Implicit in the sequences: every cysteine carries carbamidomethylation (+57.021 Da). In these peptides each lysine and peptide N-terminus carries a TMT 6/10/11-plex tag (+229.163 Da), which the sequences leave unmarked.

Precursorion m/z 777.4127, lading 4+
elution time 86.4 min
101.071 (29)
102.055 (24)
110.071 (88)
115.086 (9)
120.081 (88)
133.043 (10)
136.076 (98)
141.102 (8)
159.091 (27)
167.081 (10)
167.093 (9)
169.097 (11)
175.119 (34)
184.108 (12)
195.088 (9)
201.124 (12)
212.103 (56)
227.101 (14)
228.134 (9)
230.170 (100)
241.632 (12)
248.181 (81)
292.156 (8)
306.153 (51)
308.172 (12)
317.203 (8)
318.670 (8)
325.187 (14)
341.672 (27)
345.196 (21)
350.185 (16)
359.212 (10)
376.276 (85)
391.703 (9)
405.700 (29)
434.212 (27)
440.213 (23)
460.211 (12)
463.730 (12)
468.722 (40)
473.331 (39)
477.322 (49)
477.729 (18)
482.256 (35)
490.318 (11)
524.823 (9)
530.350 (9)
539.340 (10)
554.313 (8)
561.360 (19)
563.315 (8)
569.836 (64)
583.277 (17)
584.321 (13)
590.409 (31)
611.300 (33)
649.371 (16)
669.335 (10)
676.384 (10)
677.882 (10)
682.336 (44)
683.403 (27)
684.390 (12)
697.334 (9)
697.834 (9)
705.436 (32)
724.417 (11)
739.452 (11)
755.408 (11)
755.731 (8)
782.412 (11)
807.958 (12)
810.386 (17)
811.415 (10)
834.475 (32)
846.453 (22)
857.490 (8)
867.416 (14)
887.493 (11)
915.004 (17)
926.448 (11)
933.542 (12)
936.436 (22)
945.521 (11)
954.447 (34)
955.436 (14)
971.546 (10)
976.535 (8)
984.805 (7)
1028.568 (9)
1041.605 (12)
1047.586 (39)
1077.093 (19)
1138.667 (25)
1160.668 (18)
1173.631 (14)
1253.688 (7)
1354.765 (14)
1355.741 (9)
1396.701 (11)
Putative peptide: DHEAQGSPNIDVFLGHINVEDITK
Confidence in the match: firm
Competing matches: n/a
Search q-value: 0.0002; Measured neutral mass: 3105.622 Da; Order not fixed by the main ion series: F13-L14
Peak assignments: 101.071 imm Q; 102.055 imm E; 110.071 imm H; 120.081 imm F; 167.093 int. GH-28; 184.108 int. PN-28; 195.088 int. GH; 212.103 int. PN; 228.134 int. NI; 230.170 tag ion; 241.632 b_2(2+); 306.153 b_3(2+); 308.172 int. LGH; 317.203 a_1; 325.187 int. PNI; 341.672 b_4(2+); 345.196 b_1; 376.276 y_1; 405.700 b_5(2+); 434.212 b_6(2+); 440.213 int. PNID; 468.722 b_7-18(2+); 477.322 y_2; 477.729 b_7(2+); 482.256 b_2; 583.277 b_9(2+); 590.409 y_3; 611.300 b_3; 649.371 y_9(2+); 677.882 y_10(2+); 682.336 b_4; 697.334 b_11(2+); 697.834 b_11(2+) M+1; 705.436 y_4; 807.958 y_12(2+); 810.386 b_5; 834.475 y_5; 857.490 y_13(2+); 867.416 b_6; 915.004 y_14(2+); 926.448 a_7; 933.542 y_6; 936.436 b_7-18; 954.447 b_7; 971.546 y_15(2+); 1028.568 y_16(2+); 1047.586 y_7; 1077.093 y_17(2+); 1160.668 y_8; 1354.765 y_10

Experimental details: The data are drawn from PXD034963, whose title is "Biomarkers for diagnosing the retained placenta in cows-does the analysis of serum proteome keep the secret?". The sample derives from Bos taurus. The sample: material: serum; time: 12-24 h after calving; mixed groups: retained placenta and physiologic puerperium samples plus pooled internal standard. Protein cleavage by trypsin. Tandem mass spectra were obtained on Q Exactive.